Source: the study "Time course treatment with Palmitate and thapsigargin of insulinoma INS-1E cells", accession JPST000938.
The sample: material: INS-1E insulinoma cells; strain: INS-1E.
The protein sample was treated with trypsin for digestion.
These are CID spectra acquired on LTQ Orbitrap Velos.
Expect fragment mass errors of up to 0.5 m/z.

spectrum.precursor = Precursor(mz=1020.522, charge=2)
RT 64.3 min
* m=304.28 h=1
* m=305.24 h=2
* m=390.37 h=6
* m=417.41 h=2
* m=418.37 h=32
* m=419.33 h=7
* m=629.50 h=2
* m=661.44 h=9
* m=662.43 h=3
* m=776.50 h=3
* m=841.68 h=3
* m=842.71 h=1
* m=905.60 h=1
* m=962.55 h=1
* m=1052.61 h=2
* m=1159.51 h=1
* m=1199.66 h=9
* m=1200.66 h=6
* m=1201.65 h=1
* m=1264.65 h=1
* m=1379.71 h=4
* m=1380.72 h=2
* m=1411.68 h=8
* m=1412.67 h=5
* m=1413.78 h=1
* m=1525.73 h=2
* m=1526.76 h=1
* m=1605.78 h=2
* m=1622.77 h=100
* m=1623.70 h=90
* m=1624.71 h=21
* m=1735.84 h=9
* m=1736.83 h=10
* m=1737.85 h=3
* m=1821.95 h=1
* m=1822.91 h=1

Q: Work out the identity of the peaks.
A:
- y3, 419.33
- y5, 661.44
- y6, 776.50
- y8, 1052.61
- y9, 1199.66
- y11, 1411.68
- y12, 1525.73
- y13, 1622.77
- b1, 418.37
- b3, 629.50
- b5, 841.68
- b8, 1264.65
- b9, 1379.71
- y2-18, 304.28
- y2-17, 305.24
- y13-17, 1605.78
- a1, 390.37
- y5 M+1, 662.43
- b5 M+1, 842.71
- y9 M+1, 1200.66
- b9 M+1, 1380.72
- y11 M+1, 1412.67
- y12 M+1, 1526.76
- y13 M+1, 1623.70

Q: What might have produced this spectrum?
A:
1) (itraq8)-IPNPDFFEDLEPFR: very high